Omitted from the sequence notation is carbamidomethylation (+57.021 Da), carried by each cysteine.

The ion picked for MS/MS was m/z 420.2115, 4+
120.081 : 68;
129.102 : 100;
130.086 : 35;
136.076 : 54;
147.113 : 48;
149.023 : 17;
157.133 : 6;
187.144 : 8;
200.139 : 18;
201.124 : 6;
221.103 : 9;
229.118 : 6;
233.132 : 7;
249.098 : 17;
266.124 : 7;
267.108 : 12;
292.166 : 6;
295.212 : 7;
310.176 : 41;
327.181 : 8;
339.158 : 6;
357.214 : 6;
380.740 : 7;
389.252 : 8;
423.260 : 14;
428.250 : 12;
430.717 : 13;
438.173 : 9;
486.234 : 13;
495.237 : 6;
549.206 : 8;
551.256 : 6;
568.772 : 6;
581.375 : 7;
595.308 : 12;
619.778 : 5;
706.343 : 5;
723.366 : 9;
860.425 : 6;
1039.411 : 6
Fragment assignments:
147.113 → y1
310.176 → y2
423.260 → y3
595.308 → y5
723.366 → y6
860.425 → y7
430.717 → y7²⁺
495.237 → y8²⁺
568.772 → y9²⁺
200.139 → b2
428.250 → b4
129.102 → y1-H2O
130.086 → y1-NH3
292.166 → y2-H2O
706.343 → y6-NH3
486.234 → y8-H2O²⁺
295.212 → b3-H2O
619.778 → b11-NH3²⁺
201.124 → LD-CO internal
229.118 → LD internal
249.098 → EH-H2O internal
266.124 → HQ internal
267.108 → EH internal
357.214 → KLD internal
438.173 → HQGD internal
120.081 → immonium F
136.076 → immonium Y
Likeliest peptide: AKLDNFEHQGDIYK
Reliability: almost certain
Modified residues: none | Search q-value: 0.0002 | Observed mass: 1676.817 Da

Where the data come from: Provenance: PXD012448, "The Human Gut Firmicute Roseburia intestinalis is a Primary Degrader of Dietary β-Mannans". Origin (species): Roseburia intestinalis L1-82. Sample details: strain: L1-82; genome: PRJNA30005; medium: YCFA with 0.5% acetylated galactoglucomannan; time: mid-exponential phase. Proteolytic enzyme: trypsin. Instrument and fragmentation method: Q Exactive, HCD.